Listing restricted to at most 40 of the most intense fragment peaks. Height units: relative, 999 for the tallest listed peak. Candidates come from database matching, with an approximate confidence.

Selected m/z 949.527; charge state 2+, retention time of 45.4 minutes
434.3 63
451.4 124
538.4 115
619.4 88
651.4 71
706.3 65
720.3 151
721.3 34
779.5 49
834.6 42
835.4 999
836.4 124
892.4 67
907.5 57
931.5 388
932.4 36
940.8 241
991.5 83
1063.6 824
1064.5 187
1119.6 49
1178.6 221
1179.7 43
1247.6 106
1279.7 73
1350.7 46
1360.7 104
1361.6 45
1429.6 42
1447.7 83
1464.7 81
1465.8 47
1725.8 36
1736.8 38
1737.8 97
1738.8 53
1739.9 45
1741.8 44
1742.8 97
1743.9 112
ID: [TMTpro]-ENATN[Deamidated]GVQQLSK[TMTpro] [98%]
Modified residues: a TMTpro tag on the N-terminus, deamidation on N5 and a TMTpro tag on K12 | Calculated mass: 1897.0402 Da | Backbone bonds with an ion: 11 of 11 | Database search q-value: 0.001 | Protein's organism: Homo sapiens | Neutral mass: 1897.039 Da
Marked peaks: {"451.4": "y(1)", "538.4": "y(2)", "619.4": "b(3)", "651.4": "y(3)", "720.3": "b(4)", "721.3": "b(4)+i", "779.5": "y(4)", "835.4": "b(5)", "836.4": "b(5)+i", "892.4": "b(6)", "907.5": "y(5)", "940.8": "parent-H2O^2", "991.5": "b(7)", "1063.6": "y(7)", "1064.5": "y(7)+i", "1119.6": "b(8)", "1178.6": "y(8)", "1179.7": "y(8)+i", "1247.6": "b(9)", "1279.7": "y(9)", "1350.7": "y(10)", "1360.7": "b(10)", "1361.6": "b(10)+i", "1429.6": "b(11)-H2O", "1447.7": "b(11)", "1464.7": "y(11)", "1465.8": "y(11)+i"}

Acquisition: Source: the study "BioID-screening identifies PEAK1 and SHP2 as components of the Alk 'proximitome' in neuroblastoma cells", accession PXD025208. Sample origin: Homo sapiens. Protease used: trypsin. Data were collected with CID fragmentation on Orbitrap Fusion Lumos. The fragment scans are low resolution (about ±0.5 m/z).